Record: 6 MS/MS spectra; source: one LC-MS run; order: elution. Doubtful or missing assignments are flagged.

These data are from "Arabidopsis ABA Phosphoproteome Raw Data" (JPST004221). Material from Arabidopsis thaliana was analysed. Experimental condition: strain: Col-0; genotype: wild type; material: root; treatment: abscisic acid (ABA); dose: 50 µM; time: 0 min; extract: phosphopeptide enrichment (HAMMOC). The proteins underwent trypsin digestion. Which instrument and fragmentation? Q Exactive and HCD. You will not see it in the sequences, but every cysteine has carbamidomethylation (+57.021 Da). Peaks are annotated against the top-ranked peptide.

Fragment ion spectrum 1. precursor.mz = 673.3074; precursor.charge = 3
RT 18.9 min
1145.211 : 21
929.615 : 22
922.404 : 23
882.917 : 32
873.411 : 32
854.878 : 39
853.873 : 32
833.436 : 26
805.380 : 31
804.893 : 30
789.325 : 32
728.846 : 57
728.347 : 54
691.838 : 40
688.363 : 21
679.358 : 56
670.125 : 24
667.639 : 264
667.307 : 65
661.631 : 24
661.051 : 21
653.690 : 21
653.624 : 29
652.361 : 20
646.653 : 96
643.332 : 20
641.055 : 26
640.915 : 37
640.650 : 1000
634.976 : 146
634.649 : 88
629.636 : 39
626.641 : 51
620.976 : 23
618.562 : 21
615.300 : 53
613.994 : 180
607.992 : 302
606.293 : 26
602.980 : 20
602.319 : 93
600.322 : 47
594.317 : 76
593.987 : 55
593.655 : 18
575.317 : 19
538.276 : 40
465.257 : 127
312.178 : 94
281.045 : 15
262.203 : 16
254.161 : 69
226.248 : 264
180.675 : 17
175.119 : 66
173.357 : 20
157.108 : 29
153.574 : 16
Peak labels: y1 +R at 175.119, y2 +H at 312.178, y4 +PE at 538.276, y9^2+ at 615.300, y11^2+ +PE at 728.347, b2 +RP at 254.161, b6 at 789.325, b13^2+ at 853.873, b14^2+ +H at 922.404, y1-H2O at 157.108, y9-H2O^2+ at 606.293, y11-H3PO4^2+ at 679.358, b4-H3PO4 at 465.257, b11-H3PO4^2+ at 691.838, b13-H3PO4^2+ at 804.893, b14-H3PO4^2+ at 873.411, p-H3PO4^3+ at 640.650, p-H2O^3+ at 667.307, p-NH3^3+ at 667.639, y11^2+ M+1 at 728.846
Plausible peptides:
1. RPQT[Phospho]PETRPRT[Phospho]PEHR: 80%
2. RPQT[Phospho]PET[Phospho]RPRTPEHR: 10%
Same sequence; the site is what is uncertain.

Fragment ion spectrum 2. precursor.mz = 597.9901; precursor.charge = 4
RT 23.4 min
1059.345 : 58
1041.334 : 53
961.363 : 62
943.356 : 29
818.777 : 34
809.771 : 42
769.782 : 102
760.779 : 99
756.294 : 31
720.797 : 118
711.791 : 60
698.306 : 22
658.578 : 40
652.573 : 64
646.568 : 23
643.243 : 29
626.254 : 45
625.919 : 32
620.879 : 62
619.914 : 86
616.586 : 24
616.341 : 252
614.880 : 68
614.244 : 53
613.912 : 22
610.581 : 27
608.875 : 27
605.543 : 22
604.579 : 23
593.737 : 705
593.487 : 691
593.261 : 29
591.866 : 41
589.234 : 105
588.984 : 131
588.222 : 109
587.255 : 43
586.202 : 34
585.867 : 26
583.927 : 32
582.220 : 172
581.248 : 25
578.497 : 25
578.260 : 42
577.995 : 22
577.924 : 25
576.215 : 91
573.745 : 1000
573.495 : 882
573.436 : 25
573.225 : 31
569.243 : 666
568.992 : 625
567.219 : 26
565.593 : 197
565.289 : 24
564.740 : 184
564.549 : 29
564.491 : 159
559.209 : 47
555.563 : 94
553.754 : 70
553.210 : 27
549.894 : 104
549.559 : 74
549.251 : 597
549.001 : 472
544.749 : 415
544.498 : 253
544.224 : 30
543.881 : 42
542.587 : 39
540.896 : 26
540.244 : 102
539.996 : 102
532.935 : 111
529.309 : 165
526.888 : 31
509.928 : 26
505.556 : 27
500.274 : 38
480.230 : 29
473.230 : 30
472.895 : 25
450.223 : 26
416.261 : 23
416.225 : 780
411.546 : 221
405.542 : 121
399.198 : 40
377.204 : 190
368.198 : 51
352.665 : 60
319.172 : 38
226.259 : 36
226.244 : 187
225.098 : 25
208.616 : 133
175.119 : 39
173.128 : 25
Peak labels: y1 +R at 175.119, y3 +GS at 319.172, y4 +P at 416.225, y4^2+ at 208.616, y5 +L at 529.309, y6 +S at 616.341, y7^2+ +H at 377.204, y11^3+ at 411.546, y13^3+ +S[Phospho]D at 505.556, b5 at 593.261, b13^2+ at 818.777, b14^3+ +H at 591.866, b15^3+ +S at 620.879, b16^3+ +L at 658.578, y4-NH3 at 399.198, y7-H2O^2+ at 368.198, b9-H3PO4 at 1059.345, b13-H3PO4^2+ at 769.782, b13-H2O^2+ at 809.771, p-H3PO4^4+ at 573.495, p-H2O^4+ at 593.487, p-NH3^4+ at 593.737, int ERGH at 480.230, p-H3PO4^4+ M+1 at 573.745
Plausible peptides:
1. EGYRSS[Phospho]DS[Phospho]DERGHHSLPGSR: 30%
2. EGY[Phospho]RSS[Phospho]DSDERGHHSLPGSR: 10%
3. EGYRS[Phospho]SDS[Phospho]DERGHHSLPGSR: 10%
4. EGYRS[Phospho]S[Phospho]DSDERGHHSLPGSR: 10%
Same sequence; the site is what is uncertain.

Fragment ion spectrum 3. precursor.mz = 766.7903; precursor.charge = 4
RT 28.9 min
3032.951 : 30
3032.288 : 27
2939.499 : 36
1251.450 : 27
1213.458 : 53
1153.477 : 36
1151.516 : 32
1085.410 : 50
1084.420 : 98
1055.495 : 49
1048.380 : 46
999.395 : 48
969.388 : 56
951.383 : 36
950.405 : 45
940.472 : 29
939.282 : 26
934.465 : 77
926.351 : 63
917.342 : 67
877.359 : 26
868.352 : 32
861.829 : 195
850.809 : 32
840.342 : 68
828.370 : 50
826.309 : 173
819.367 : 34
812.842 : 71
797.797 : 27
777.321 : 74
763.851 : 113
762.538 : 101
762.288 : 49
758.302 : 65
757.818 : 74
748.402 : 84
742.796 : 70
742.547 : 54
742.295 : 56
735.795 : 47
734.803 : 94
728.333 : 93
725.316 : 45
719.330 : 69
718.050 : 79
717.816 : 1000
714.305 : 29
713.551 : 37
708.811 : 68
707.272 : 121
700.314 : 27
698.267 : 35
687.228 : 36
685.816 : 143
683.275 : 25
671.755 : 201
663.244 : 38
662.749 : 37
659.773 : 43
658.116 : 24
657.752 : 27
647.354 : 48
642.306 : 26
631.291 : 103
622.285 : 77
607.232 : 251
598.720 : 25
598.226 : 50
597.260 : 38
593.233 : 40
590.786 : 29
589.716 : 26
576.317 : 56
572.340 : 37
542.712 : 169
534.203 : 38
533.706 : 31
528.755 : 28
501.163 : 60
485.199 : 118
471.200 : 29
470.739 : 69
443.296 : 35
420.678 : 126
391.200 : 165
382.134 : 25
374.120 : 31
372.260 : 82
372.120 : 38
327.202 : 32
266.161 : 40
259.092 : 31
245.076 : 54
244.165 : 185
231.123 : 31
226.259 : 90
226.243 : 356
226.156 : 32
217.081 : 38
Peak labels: y2 +PK at 244.165, y3 +K at 372.260, y4 +A at 443.296, y5 +E at 572.340, y10 at 1251.450, y13^2+ +DDI at 797.797, y14^2+ +G at 826.309, y15^2+ +A at 861.829, y16^2+ +E at 926.351, y18^2+ +DE at 1048.380, b2 +KH at 266.161, b5 +TDD at 597.260, b6 +Q at 725.316, b7 +D at 840.342, b7^2+ at 420.678, b8 +E at 969.388, b8^2+ at 485.199, b9 +D at 1084.420, b9^2+ at 542.712, b10 +E at 1213.458, b10^2+ at 607.232, b11^2+ +E at 671.755, b12^2+ +A at 707.272, b15^2+ +GDD at 850.809, y2-H2O at 226.156, y10-H3PO4 at 1153.477, y14-H3PO4^2+ at 777.321, y15-H3PO4^2+ at 812.842, y16-H3PO4^2+ at 877.359, y16-H2O^2+ at 917.342, y18-H3PO4^2+ at 999.395, b8-H2O at 951.383, b9-H2O^2+ at 533.706, b9-NH3^2+ at 534.203, b10-H2O^2+ at 598.226, b10-NH3^2+ at 598.720, b11-H2O^2+ at 662.749, b11-NH3^2+ at 663.244, b12-H2O^2+ at 698.267, p-H3PO4^4+ at 742.295, p-H2O^4+ at 762.288, p-NH3^4+ at 762.538, int TD at 217.081, int DE at 245.076, int EE at 259.092, int EDE at 374.120, p-H3PO4^4+ M+1 at 742.547, p-H3PO4^4+ M+2 at 742.796
Plausible peptides:
1. KHTDDQDEDEEAGDDIDTS[Phospho]S[Phospho]EEAKPK: 35%
2. KHTDDQDEDEEAGDDIDT[Phospho]SS[Phospho]EEAKPK: 30%
3. KHTDDQDEDEEAGDDIDT[Phospho]S[Phospho]SEEAKPK: 30%
Same sequence; the site is what is uncertain.

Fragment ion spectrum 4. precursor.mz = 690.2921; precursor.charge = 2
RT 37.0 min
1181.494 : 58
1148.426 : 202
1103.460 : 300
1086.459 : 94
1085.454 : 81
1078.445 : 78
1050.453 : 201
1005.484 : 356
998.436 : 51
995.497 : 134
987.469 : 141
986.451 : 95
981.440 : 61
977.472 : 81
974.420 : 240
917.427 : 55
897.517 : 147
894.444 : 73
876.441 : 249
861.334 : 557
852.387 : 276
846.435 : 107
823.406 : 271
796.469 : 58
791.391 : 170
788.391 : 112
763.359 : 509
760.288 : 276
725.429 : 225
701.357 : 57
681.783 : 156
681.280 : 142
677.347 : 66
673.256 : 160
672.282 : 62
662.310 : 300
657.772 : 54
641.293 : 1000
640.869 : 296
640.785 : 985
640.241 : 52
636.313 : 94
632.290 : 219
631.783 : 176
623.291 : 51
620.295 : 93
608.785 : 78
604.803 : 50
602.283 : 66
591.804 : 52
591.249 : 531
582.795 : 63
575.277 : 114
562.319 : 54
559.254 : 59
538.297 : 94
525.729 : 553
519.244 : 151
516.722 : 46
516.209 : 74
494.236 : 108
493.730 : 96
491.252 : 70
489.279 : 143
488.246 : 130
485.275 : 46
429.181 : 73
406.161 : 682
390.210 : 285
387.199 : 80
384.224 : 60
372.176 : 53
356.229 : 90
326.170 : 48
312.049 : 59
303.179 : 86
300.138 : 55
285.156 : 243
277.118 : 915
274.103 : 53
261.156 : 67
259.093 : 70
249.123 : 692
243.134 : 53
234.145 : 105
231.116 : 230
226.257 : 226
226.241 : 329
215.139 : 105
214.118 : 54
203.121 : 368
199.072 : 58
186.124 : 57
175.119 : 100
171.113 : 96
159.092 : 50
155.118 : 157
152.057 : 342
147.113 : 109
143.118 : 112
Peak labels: y1 +K at 147.113, y2 +N at 261.156, y6 at 673.256, y7 +S at 760.288, y8 +T at 861.334, y9 +L at 974.420, y10 +E at 1103.460, b2 +FE at 277.118, b3 +E at 406.161, b4 +L at 519.244, b5 +T at 620.295, y4-H3PO4 at 387.199, y5-H3PO4 at 488.246, y6-H3PO4 at 575.277, y7-H3PO4 at 662.310, y8-H3PO4 at 763.359, y9-H3PO4 at 876.441, y10-H3PO4 at 1005.484, y10-H2O at 1085.454, b5-H2O at 602.283, a2 at 249.123, a4 at 491.252, p-H2O^2+ at 681.280, p-NH3^2+ at 681.783, int LT at 215.139, int EL at 243.134, int EE at 259.093, int EEL at 372.176, y10-H2O M+1 at 1086.459
Plausible peptides:
1. FEELTSSTGS[Phospho]NK: 90%
2. FEELTSST[Phospho]GSNK: 5%
Same sequence; the site is what is uncertain.

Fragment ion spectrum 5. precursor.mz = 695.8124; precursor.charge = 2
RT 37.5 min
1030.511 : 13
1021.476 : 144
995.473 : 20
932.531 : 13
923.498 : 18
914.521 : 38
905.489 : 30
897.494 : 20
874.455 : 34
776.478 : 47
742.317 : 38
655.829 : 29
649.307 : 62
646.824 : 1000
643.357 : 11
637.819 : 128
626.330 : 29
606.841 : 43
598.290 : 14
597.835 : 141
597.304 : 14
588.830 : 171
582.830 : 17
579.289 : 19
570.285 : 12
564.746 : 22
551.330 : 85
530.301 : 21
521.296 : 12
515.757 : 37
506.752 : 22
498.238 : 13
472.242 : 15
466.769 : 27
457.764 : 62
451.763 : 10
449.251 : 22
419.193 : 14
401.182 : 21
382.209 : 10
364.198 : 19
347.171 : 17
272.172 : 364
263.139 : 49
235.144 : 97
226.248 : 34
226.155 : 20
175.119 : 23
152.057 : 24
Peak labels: y1 +R at 175.119, y2 +P at 272.172, y5 +PIS[Phospho] at 649.307, y7 +PK at 874.455, y9^2+ +SS[Phospho] at 564.746, b2 +YV at 263.139, b6 at 742.317, y5-H3PO4 at 551.330, y7-H3PO4 at 776.478, y8-H3PO4^2+ at 472.242, y9-H3PO4 at 1030.511, y9-H3PO4^2+ at 515.757, b4-H3PO4 at 419.193, b9-H3PO4 at 1021.476, a2 at 235.144, p-H3PO4^2+ at 646.824, int PK at 226.155
Plausible peptides:
1. YVSS[Phospho]PKPIS[Phospho]PR: 95%

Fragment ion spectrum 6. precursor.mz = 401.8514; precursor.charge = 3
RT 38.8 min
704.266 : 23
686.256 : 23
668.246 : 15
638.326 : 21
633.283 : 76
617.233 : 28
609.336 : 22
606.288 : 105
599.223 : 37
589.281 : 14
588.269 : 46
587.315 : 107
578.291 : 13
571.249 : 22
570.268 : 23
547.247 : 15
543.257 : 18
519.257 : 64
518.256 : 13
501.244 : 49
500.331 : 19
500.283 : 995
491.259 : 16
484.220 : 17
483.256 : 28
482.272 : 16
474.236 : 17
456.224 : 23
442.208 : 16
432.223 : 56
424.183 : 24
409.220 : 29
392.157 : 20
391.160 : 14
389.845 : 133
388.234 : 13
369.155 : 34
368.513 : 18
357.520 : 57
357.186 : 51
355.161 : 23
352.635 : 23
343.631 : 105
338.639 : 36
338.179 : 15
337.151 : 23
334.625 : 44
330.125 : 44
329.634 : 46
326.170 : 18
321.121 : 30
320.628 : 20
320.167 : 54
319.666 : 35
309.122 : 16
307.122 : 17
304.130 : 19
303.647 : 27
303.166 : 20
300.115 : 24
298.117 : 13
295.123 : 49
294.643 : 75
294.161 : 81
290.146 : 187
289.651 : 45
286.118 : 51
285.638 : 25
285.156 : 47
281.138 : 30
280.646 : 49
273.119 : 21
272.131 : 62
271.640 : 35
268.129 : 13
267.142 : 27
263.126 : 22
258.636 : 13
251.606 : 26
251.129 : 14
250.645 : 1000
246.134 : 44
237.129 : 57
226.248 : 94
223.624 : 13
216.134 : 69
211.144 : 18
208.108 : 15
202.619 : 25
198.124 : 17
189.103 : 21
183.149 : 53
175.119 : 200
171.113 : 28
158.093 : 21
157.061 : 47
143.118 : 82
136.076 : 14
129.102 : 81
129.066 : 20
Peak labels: y1 +R at 175.119, y2 +D at 290.146, y4 +PL at 500.283, y4^2+ at 250.645, y5 +S at 587.315, y5^2+ at 294.161, b2 +SK at 216.134, b5 +S[Phospho]FS at 617.233, b5^2+ at 309.122, b6 +S at 704.266, b6^2+ at 352.635, y1-NH3 at 158.093, y2-NH3 at 273.119, y4-H2O at 482.272, y4-NH3 at 483.256, b2-H2O at 198.124, b3-H3PO4 at 285.156, b4-H3PO4 at 432.223, b5-H3PO4 at 519.257, b5-H2O at 599.223, b5-H2O^2+ at 300.115, b6-H3PO4 at 606.288, b6-H2O at 686.256, b6-H3PO4^2+ at 303.647, b6-H2O^2+ at 343.631, b7-H2O^2+ at 392.157, int PL-CO at 183.149, int PL at 211.144, int PLD at 326.170
Plausible peptides:
1. SKS[Phospho]FSSPLDR: 75%
2. SKSFS[Phospho]SPLDR: 15%
3. S[Phospho]KSFSSPLDR: 5%
Same sequence; the site is what is uncertain.